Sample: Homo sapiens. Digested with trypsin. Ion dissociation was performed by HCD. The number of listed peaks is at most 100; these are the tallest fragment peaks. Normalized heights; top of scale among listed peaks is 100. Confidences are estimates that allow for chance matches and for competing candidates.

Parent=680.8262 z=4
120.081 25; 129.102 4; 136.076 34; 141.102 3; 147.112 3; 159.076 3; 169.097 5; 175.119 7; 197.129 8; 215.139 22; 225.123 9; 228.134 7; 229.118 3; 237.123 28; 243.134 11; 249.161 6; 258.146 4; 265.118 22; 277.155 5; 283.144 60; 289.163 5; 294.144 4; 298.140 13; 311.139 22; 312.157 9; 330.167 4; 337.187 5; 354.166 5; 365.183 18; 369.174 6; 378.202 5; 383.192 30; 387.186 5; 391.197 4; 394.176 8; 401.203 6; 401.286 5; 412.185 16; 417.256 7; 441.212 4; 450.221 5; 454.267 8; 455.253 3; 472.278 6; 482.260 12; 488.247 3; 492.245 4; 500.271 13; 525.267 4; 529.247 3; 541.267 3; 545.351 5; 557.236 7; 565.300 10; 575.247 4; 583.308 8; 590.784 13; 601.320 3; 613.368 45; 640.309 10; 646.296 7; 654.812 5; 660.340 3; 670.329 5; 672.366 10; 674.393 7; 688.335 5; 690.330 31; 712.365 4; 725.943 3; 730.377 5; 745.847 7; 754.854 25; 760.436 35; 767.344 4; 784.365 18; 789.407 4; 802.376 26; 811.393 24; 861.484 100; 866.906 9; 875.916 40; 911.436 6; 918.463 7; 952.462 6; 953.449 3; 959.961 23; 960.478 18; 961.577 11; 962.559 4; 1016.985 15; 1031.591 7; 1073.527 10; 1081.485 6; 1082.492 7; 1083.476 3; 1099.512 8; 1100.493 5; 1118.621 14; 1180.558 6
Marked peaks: Imm-F at 120.08 | Imm-Y at 136.08 | int PA-28 at 141.10 | int PA at 169.10 | y1 at 175.12 | int EI-28 at 215.14 | int EI-18 at 225.12 | int IN at 228.13 | int YT-28 at 237.12 | int EI at 243.13 | int YI-28 at 249.16 | int EK at 258.15 | int YT at 265.12 | int YI at 277.16 | a2 at 283.14 | y2 at 289.16 | int PAE at 298.14 | b2 at 311.14 | int TYI at 378.20 | int YIN at 391.20 | b3-18 at 394.18 | b3 at 412.19 | y3 at 417.26 | int YINP at 488.25 | int TYIN at 492.25 | y13(3+) at 541.27 | y4 at 545.35 | b4-18 at 557.24 | b4 at 575.25 | y9(2+) at 590.78 | y16(3+) at 640.31 | y10-17(2+) at 646.30 | y10(2+) at 654.81 | a5 at 660.34 | b5-18 at 670.33 | y5 at 674.39 | b5 at 688.34 | y11(2+) at 690.33 | y12-18(2+) at 745.85 | y12(2+) at 754.85 | b6-18 at 784.37 | b6 at 802.38 | y13(2+) at 811.39 | y14-18(2+) at 866.91 | y14(2+) at 875.92 | y15(2+) at 911.44 | y7 at 918.46 | b8-18 at 952.46 | b8-17 at 953.45 | y16(2+) at 959.96 | y17(2+) at 1016.99 | y18(2+) at 1073.53 | b9-17 at 1082.49 | b9 at 1099.51 | y9 at 1180.56
Top candidate: FYTYINPAEIEAQFDEDEKKNR
Confidence: high, 99%
Theoretical neutral mass: 2719.2766 Da
Bond coverage: 18 of 21
Protein match: Solute carrier family 15 member 1 (SLC15A1, P46059)
Residues: 669-690
Species: Homo sapiens
Stretches of unproven order: F1-Y2, F14-D15, E16-D17